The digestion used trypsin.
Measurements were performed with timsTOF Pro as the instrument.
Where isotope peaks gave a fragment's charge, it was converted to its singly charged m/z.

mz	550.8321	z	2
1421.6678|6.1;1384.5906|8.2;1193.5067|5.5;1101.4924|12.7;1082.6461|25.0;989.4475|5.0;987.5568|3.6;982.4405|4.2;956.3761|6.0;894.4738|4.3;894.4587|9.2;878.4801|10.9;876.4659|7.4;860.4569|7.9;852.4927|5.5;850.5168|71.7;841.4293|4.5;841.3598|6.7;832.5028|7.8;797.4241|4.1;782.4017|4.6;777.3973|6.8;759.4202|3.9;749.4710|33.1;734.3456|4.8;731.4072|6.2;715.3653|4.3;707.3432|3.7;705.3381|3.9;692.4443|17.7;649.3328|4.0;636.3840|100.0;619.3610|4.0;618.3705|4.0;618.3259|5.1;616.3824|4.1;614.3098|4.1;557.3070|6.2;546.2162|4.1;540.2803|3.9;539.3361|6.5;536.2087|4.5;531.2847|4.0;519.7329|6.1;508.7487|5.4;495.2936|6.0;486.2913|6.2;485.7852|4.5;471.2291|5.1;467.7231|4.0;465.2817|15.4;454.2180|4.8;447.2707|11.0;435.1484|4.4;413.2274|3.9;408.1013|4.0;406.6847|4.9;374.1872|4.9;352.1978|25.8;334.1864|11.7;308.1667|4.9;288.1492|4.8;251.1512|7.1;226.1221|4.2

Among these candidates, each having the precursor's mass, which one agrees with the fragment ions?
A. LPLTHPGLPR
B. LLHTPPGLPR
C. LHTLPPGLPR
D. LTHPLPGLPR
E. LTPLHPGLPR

The answer is C. b and y ions matched to peaks: 2 for A, 4 for B, 7 for C, 4 for D and 2 for E.

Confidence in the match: 0.99
Assigned peaks: 636.3840: y(6) | 850.5168: y(8) | 749.4710: y(7) | 352.1978: b(3) | 465.2817: b(4) | 334.1864: b(3)-H2O | 447.2707: b(4)-H2O | 832.5028: y(8)-H2O | 251.1512: b(2) | 539.3361: y(5) | 485.7852: y(9)-NH3++ | 619.3610: y(6)-NH3